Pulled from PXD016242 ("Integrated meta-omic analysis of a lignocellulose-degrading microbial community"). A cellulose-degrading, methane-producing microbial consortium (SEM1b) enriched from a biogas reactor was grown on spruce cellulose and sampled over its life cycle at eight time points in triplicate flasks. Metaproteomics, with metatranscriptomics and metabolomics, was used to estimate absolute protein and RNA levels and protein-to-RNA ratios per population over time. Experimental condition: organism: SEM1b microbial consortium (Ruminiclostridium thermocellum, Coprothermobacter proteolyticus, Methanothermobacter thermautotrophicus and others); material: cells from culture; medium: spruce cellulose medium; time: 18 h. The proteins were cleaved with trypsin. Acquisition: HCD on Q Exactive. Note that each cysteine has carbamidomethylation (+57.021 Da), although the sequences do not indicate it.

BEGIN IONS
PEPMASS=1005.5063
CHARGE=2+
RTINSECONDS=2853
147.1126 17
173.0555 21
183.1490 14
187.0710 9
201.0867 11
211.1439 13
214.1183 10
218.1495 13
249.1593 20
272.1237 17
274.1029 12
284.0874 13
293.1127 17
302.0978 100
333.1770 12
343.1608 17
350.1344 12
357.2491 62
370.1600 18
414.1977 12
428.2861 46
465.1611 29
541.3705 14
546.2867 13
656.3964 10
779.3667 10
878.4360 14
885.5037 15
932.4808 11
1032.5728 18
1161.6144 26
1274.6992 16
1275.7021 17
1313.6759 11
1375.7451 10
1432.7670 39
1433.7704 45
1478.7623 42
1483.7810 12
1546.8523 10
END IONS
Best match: DGEYLGTLEFTQN[Deamidated]IAPIK
Conf.: very likely, 95%
Theoretical neutral mass: 2008.9993 Da | Mass error: -0.6 ppm | Intensity explained: 69% | Protein match: PAC domain-containing protein (SAMN05660923_01359, A0A1H2X6M1) | Residues: 375-392 | Order taken from the database: D1-G2, T11-Q12, P16-I17
Peak assignments: 147.11 (y1), 357.25 (y3), 428.29 (y4), 541.37 (y5), 656.40 (y6), 885.50 (y8), 1032.57 (y9), 1161.61 (y10), 1274.70 (y11), 1375.75 (y12), 1432.77 (y13), 173.06 (b2), 302.10 (b3), 465.16 (b4), 284.09 (b3-H2O), 274.10 (a3), 183.15 (PI-CO internal), 187.07 (GE internal), 211.14 (PI internal), 293.11 (EY internal), 350.13 (GEY internal), 1275.70 (y11 iso1), 1433.77 (y13 iso1)